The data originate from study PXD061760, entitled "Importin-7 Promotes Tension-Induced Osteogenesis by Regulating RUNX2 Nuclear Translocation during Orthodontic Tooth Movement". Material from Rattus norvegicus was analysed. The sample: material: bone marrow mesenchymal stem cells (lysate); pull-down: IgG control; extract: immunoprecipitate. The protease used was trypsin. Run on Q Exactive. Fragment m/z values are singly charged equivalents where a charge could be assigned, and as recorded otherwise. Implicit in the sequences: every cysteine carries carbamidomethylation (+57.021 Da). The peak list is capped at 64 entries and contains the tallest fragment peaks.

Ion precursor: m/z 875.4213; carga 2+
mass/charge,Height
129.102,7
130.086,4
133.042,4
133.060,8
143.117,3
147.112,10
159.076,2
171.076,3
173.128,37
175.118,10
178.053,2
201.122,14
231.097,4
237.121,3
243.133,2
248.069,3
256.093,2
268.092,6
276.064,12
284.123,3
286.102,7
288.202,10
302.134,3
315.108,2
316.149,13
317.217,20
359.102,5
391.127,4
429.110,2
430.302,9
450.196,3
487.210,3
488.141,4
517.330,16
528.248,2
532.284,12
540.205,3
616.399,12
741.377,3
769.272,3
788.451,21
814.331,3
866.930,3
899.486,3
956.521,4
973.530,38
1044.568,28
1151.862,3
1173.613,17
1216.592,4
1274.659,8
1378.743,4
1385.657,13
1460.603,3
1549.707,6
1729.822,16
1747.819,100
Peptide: TVDCTEAGQGDVSIGIK
Posterior probability: 99%
Other contenders: none
Mods: only the fixed ones | Calculated monoisotopic mass: 1748.8251 Da | Backbone bonds with an ion: 12 of 16 | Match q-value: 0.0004 | Protein match: Filamin A (Flna, A0A8I5ZV49) | Residues: 793-809 | Neutral mass: 1748.828 Da | Cleavage: one end was not made by the enzyme | Order taken from the database: T1-V2, G8-Q9, G10-D11, G15-I16
Marked peaks: 129.102 = y1-H2O; 130.086 = y1-NH3; 133.042 = C(cam) immonium; 147.112 = y1; 173.128 = a2; 201.122 = b2; 231.097 = int TE; 248.069 = int DC-CO; 276.064 = int DC; 284.123 = int TEA-H2O; 302.134 = int TEA; 316.149 = b3; 317.217 = y3; 391.127 = int CTE; 430.302 = y4; 517.330 = y5; 616.399 = y6; 788.451 = y8; 899.486 = y9-NH3; 973.530 = y10; 1044.568 = y11; 1173.613 = y12; 1274.659 = y13; 1549.707 = y15